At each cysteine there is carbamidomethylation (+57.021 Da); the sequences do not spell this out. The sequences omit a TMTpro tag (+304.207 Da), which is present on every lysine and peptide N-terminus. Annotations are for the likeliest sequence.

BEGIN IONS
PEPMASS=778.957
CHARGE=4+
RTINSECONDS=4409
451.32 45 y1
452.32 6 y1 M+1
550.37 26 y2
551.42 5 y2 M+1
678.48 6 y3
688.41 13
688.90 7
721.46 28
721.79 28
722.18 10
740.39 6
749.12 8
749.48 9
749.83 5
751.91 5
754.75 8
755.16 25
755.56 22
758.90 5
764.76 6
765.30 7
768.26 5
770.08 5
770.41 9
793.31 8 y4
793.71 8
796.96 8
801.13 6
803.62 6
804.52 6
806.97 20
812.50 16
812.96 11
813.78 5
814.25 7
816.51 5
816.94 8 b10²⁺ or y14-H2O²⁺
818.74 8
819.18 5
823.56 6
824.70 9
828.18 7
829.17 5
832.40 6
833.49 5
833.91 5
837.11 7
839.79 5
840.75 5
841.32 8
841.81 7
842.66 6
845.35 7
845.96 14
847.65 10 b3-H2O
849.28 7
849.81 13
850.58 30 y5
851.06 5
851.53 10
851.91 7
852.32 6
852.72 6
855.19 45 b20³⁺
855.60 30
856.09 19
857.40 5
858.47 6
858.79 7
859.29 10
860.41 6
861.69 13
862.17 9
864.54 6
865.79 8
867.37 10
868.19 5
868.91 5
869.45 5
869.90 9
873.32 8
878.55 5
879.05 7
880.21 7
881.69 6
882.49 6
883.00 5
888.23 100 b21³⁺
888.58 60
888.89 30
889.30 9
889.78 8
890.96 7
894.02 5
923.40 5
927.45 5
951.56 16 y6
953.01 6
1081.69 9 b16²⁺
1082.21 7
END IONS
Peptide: KAGIAHLYGIAGSTNVTGDQVK
Conf.: 99%
Could also be: none
Modifications: only the fixed ones
Calculated mass: 3111.7862 Da
Intensity explained: 28%
Bond coverage: 6 of 21
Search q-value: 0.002
Measured neutral mass: 3111.799 Da

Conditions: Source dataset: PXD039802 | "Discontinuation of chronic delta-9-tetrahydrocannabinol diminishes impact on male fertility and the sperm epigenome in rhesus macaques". The sample is from Macaca mulatta. Conditions of this sample: run type: fraction series; material: seminal fluid; mixed conditions: pre-THC, moderate THC, heavy THC and post-discontinuation samples plus pooled reference. The digesting enzyme was trypsin. Spectra from Orbitrap Fusion. MS2 resolution: low (0.5 m/z tolerance).